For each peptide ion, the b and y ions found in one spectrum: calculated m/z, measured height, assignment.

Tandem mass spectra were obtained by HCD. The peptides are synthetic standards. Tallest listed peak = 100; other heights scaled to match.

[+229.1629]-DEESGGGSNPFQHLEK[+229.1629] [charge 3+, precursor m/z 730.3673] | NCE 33
pic 1434.633 / 14 = b12+ | pic 1306.575 / 11 = b11+
pic 1062.454 / 100 = b9+ | pic 1030.588 / 11 = y6+
pic 948.411 / 24 = b8+ | pic 883.520 / 25 = y5+
pic 861.379 / 22 = b7+ | pic 804.357 / 12 = b6+
pic 786.350 / 6 = b13++ | pic 755.461 / 72 = y4+
pic 747.336 / 5 = b5+ | pic 721.883 / 4 = y11++
pic 690.314 / 4 = b4+ | pic 618.402 / 74 = y3+
pic 603.282 / 7 = b3+ | pic 564.324 / 36 = y7++
pic 505.318 / 84 = y2+ | pic 474.240 / 4 = b2+
pic 378.234 / 38 = y4++ | pic 376.276 / 48 = y1+
pic 345.197 / 11 = b1+

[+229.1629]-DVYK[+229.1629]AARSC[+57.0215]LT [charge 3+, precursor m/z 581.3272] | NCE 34
pic 1135.646 / 3 = y8+ | pic 811.958 / 5 = b10++
pic 778.388 / 16 = y7+ | pic 755.416 / 9 = b9++
pic 707.350 / 12 = y6+ | pic 699.392 / 100 = y10++
pic 675.401 / 17 = b8++ | pic 649.858 / 31 = y9++
pic 636.313 / 3 = y5+ | pic 607.329 / 14 = b3+
pic 568.326 / 22 = y8++ | pic 553.834 / 84 = b6++
pic 518.316 / 91 = b5++ | pic 482.797 / 86 = b4++
pic 444.266 / 34 = b2+ | pic 393.180 / 2 = y3+
pic 345.197 / 93 = b1+ | pic 233.150 / 16 = y2+
pic 120.066 / 31 = y1+

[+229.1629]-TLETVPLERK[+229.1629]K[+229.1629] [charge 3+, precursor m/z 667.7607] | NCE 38
pic 1228.814 / 32 = y6+ | pic 836.032 / 84 = y10++
pic 813.503 / 12 = b10++ | pic 779.490 / 44 = y9++
pic 773.461 / 52 = b5+ | pic 733.534 / 24 = y2+
pic 714.969 / 64 = y8++ | pic 674.392 / 60 = b4+
pic 664.445 / 16 = y7++ | pic 614.911 / 80 = y6++
pic 573.345 / 64 = b3+ | pic 445.321 / 64 = y3++
pic 444.302 / 40 = b2+ | pic 376.276 / 100 = y1+
pic 367.270 / 12 = y2++ | pic 331.218 / 72 = b1+

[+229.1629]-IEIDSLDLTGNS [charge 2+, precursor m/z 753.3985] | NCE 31
pic 1286.704 / 4 = b10+ | pic 1229.683 / 8 = b9+
pic 1128.635 / 18 = b8+ | pic 1015.551 / 58 = b7+
pic 900.524 / 12 = b6+ | pic 787.440 / 24 = b5+
pic 700.408 / 26 = b4+ | pic 585.381 / 11 = b3+
pic 491.246 / 2 = y5+ | pic 472.297 / 9 = b2+
pic 378.162 / 11 = y4+ | pic 343.254 / 100 = b1+
pic 277.114 / 5 = y3+ | pic 220.093 / 14 = y2+

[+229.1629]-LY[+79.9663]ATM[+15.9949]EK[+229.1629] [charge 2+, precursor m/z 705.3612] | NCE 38
pic 1067.468 / 7 = y6+ | pic 1034.447 / 13 = b6+
pic 824.439 / 7 = y5+ | pic 758.369 / 28 = b4+
pic 753.401 / 8 = y4+ | pic 657.321 / 39 = b3+
pic 652.354 / 9 = y3+ | pic 586.284 / 47 = b2+
pic 505.318 / 42 = y2+ | pic 376.276 / 100 = y1+
pic 343.254 / 95 = b1+

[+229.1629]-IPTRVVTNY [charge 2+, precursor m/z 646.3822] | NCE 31
pic 996.640 / 2 = b7+ | pic 949.510 / 100 = y8+
pic 895.593 / 2 = b6+ | pic 852.457 / 2 = y7+
pic 555.845 / 14 = b8++ | pic 541.355 / 1 = b3+
pic 498.824 / 3 = b7++ | pic 448.300 / 3 = b6++
pic 397.172 / 2 = y3+ | pic 349.232 / 4 = b4++
pic 343.254 / 39 = b1+ | pic 296.124 / 3 = y2+
pic 182.081 / 1 = y1+

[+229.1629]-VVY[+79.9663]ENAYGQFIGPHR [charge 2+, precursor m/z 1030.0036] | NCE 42
pic 1388.671 / 9 = y12+ | pic 1333.603 / 5 = b9+
pic 1259.628 / 8 = y11+ | pic 1145.585 / 11 = y10+
pic 1074.548 / 11 = y9+ | pic 985.459 / 16 = b6+
pic 914.422 / 21 = b5+ | pic 911.485 / 15 = y8+
pic 726.405 / 9 = y6+ | pic 671.337 / 17 = b3+
pic 579.336 / 9 = y5+ | pic 466.252 / 27 = y4+
pic 428.307 / 44 = b2+ | pic 409.231 / 15 = y3+
pic 329.239 / 100 = b1+ | pic 175.119 / 58 = y1+

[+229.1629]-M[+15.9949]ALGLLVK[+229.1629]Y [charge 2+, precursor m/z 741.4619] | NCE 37
pic 1105.718 / 54 = y8+ | pic 1034.681 / 40 = y7+
pic 943.585 / 12 = b7+ | pic 921.597 / 80 = y6+
pic 864.576 / 20 = y5+ | pic 844.516 / 18 = b6+
pic 751.492 / 58 = y4+ | pic 731.432 / 23 = b5+
pic 650.925 / 19 = b8++ | pic 638.407 / 67 = y3+
pic 618.348 / 11 = b4+ | pic 561.327 / 18 = b3+
pic 553.363 / 2 = y8++ | pic 539.339 / 100 = y2+
pic 448.243 / 22 = b2+ | pic 377.206 / 29 = b1+
pic 182.081 / 1 = y1+

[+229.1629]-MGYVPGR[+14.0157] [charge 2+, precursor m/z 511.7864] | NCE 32
pic 834.438 / 23 = b6+ | pic 680.364 / 100 = b4+
pic 662.362 / 48 = y6+ | pic 605.341 / 6 = y5+
pic 581.295 / 52 = b3+ | pic 442.277 / 10 = y4+
pic 418.232 / 13 = b2+ | pic 361.211 / 35 = b1+
pic 343.209 / 24 = y3+ | pic 189.135 / 59 = y1+

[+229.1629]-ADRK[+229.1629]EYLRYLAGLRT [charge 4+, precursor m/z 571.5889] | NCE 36
pic 793.457 / 8 = y7+ | pic 670.063 / 16 = b13+++
pic 661.716 / 2 = y14+++ | pic 632.368 / 5 = b12+++
pic 630.393 / 5 = y6+ | pic 623.374 / 16 = y13+++
pic 613.356 / 8 = y10++ | pic 589.682 / 8 = b10+++
pic 572.335 / 100 = b3+ | pic 571.340 / 81 = y12+++
pic 531.825 / 10 = y9++ | pic 529.822 / 6 = b5++
pic 517.309 / 6 = y5+ | pic 497.633 / 10 = b8+++
pic 446.272 / 3 = y4+ | pic 416.234 / 18 = b2+
pic 353.550 / 2 = b5+++ | pic 301.207 / 2 = b1+
pic 120.066 / 3 = y1+

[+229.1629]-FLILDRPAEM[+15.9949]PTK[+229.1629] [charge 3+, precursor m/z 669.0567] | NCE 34
pic 1629.887 / 23 = b12+ | pic 1628.924 / 21 = y12+
pic 1284.751 / 6 = b9+ | pic 1018.544 / 8 = y7+
pic 987.619 / 3 = b6+ | pic 831.518 / 80 = b5+
pic 815.447 / 10 = b12++ | pic 814.966 / 11 = y12++
pic 758.424 / 10 = y11++ | pic 721.412 / 9 = y4+
pic 716.491 / 32 = b4+ | pic 701.882 / 7 = y10++
pic 645.340 / 3 = y9++ | pic 642.879 / 42 = b9++
pic 603.407 / 67 = b3+ | pic 587.826 / 19 = y8++
pic 578.358 / 4 = b8++ | pic 574.376 / 100 = y3+
pic 542.839 / 2 = b7++ | pic 509.776 / 5 = y7++
pic 494.313 / 47 = b6++ | pic 490.323 / 66 = b2+
pic 477.323 / 16 = y2+ | pic 377.239 / 55 = b1+
pic 376.276 / 54 = y1+ | pic 287.692 / 19 = y3++

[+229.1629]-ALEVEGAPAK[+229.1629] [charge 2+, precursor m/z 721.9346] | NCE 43
pic 1142.662 / 3 = y9+ | pic 1067.593 / 1 = b9+
pic 1029.578 / 4 = y8+ | pic 900.535 / 12 = y7+
pic 899.504 / 19 = b7+ | pic 828.466 / 36 = b6+
pic 801.467 / 13 = y6+ | pic 771.445 / 22 = b5+
pic 672.424 / 23 = y5+ | pic 642.402 / 26 = b4+
pic 615.403 / 14 = y4+ | pic 544.366 / 100 = y3+
pic 543.334 / 95 = b3+ | pic 447.313 / 9 = y2+
pic 414.291 / 45 = b2+ | pic 376.276 / 51 = y1+
pic 301.207 / 86 = b1+

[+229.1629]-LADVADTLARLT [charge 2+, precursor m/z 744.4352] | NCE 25
pic 1145.616 / 11 = y11+ | pic 1099.620 / 3 = b9+
pic 1074.579 / 5 = y10+ | pic 1028.583 / 3 = b8+
pic 959.552 / 39 = y9+ | pic 814.451 / 63 = b6+
pic 789.446 / 4 = y7+ | pic 699.424 / 6 = b5+
pic 684.906 / 78 = b11++ | pic 674.420 / 100 = y6+
pic 628.364 / 82 = b10++ | pic 573.372 / 3 = y5+
pic 529.318 / 99 = b3+ | pic 460.288 / 6 = y4+
pic 414.291 / 21 = b2+ | pic 389.251 / 5 = y3+
pic 343.254 / 40 = b1+ | pic 233.150 / 4 = y2+